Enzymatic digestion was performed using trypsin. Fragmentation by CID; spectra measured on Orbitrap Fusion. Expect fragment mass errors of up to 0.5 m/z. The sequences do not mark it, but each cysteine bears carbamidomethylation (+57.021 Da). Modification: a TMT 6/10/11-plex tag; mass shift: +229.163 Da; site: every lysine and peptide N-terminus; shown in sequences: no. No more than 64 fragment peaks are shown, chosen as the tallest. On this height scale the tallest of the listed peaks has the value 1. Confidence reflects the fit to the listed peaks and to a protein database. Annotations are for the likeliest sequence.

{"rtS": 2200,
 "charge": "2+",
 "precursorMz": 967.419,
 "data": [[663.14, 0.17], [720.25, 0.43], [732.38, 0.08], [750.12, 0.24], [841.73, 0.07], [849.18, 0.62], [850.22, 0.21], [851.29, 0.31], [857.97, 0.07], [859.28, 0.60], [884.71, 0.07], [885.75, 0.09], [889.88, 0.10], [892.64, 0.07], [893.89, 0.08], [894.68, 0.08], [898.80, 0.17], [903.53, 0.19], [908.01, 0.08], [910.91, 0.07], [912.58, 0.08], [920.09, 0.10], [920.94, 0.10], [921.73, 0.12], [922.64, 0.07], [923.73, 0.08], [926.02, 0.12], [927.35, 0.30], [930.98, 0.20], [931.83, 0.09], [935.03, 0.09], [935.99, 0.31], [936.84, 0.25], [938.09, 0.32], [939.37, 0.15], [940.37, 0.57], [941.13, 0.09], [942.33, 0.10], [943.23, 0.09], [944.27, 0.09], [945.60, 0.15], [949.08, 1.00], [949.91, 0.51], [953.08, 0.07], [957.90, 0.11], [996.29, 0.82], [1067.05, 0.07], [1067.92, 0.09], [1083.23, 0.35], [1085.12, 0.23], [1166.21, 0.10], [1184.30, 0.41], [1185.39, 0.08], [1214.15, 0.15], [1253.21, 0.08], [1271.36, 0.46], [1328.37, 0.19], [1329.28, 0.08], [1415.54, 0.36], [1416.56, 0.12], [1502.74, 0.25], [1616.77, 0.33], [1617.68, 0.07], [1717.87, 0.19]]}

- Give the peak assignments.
  y6 663.14; y7 +S 750.12; y8 +T 851.29; y9 +S 938.09; y10 +F 1085.12; y11 +E 1214.15; b5 720.25; b6 +E 849.18; b7 +F 996.29; b8 +S 1083.23; b9 +T 1184.30; b10 +S 1271.36; b11 +G 1328.37; b6 13C 850.22; b9 13C 1185.39; b11 13C 1329.28

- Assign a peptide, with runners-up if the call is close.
  1. SCSGVEFSTSGHAYTD 90%